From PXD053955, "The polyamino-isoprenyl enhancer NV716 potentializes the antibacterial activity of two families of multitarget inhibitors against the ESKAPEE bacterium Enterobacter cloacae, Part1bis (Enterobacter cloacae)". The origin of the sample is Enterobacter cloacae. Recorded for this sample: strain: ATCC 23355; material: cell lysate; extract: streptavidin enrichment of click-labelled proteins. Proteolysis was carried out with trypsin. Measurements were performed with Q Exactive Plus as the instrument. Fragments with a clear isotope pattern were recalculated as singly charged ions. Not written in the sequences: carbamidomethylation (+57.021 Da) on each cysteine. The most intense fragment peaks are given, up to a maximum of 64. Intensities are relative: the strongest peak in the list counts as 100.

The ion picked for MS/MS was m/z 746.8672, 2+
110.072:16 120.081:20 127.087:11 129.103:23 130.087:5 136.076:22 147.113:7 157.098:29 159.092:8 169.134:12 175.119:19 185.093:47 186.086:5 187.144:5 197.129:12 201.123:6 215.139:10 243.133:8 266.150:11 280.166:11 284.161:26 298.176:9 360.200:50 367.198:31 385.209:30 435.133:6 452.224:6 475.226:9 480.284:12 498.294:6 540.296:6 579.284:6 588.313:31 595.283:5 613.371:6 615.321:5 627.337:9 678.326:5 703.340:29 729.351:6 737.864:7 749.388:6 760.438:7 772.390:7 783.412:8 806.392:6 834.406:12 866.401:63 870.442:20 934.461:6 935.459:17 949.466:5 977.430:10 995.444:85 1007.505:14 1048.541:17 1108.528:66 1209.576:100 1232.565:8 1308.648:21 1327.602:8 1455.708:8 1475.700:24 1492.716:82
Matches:
* SPVTLEYDLDGAGR [confident, 99%]
Molecular formula: C64H101N17O24
Intensity explained: 67%
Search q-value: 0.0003
Protein: L-seryl-tRNA(Sec) selenium transferase (selA, A0A7H8UCV8)
Position in protein: 113-126
Observed mass: 1491.720 Da
Residues the ladder does not order: S1-P2, G11-G13
Fragment annotation:
| m/z | ion |
|---|---|
| 136.076 | immonium Y |
| 157.098 | a2 |
| 169.134 | int(PV-CO) |
| 175.119 | y1 |
| 185.093 | b2 |
| 186.086 | int(GAG) |
| 187.144 | int(TL-CO) |
| 197.129 | int(PV) |
| 201.123 | int(VT) |
| 215.139 | int(TL) |
| 243.133 | int(LE) |
| 266.150 | b3-H2O |
| 280.166 | int(PVT-H2O) |
| 284.161 | b3 |
| 298.176 | int(PVT) |
| 360.200 | y4 |
| 367.198 | b4-H2O |
| 385.209 | b4 |
| 475.226 | y5 |
| 480.284 | b5-H2O |
| 498.294 | b5 |
| 588.313 | y6 |
| 627.337 | b6 |
| 703.340 | y7 |
| 737.864 | precursor-H2O^2 |
| 772.390 | b7-H2O |
| 866.401 | y8 |
| 977.430 | y9-H2O |
| 995.444 | y9 |
| 1108.528 | y10 |
| 1209.576 | y11 |
| 1308.648 | y12 |